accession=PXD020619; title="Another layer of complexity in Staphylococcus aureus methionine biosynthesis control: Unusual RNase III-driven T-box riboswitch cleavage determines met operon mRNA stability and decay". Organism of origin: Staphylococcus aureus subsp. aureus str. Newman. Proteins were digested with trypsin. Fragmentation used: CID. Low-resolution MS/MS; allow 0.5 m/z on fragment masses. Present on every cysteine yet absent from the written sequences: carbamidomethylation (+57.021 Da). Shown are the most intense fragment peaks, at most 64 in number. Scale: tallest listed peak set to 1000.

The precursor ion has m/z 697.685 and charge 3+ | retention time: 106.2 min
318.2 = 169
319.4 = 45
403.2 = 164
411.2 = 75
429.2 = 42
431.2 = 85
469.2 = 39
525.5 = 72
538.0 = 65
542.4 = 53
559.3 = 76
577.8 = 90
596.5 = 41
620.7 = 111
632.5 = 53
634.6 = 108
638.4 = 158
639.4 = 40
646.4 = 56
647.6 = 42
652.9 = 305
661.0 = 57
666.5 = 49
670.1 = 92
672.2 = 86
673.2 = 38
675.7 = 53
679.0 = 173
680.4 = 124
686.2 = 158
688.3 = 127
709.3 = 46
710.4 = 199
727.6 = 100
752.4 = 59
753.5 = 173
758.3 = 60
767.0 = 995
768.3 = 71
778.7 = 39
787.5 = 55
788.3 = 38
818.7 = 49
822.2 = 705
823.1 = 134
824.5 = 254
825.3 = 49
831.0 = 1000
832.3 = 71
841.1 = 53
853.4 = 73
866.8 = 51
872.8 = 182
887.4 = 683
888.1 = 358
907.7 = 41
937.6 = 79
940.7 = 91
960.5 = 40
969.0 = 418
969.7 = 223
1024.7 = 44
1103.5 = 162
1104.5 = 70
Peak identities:
b3: 318.2
y3: 411.2
b4: 431.2
y8 2+: 469.2
y9 2+: 538.0
b5: 559.3
b10 2+: 577.8
b11 2+: 634.6
y5: 638.4
y5 13C: 639.4
y11 2+: 652.9
b12 2+: 670.1
y17 3+: 679.0
y12 2+: 710.4
b13 2+: 727.6
y6: 753.5
y13 2+: 767.0
b7: 787.5
y7: 824.5
y7 13C: 825.3
y14 2+: 831.0
b15 2+: 841.1
y15 2+: 887.4
y8: 937.6
y16 2+: 969.0
Assignment: GPYLQLDTEHLADLNPER(+10)
Reliability: firm
Calculated mass: 2090.0308 Da; Share of listed intensity explained: 58%; Bonds covered: 13 of 17; Precursor neutral mass: 2090.033 Da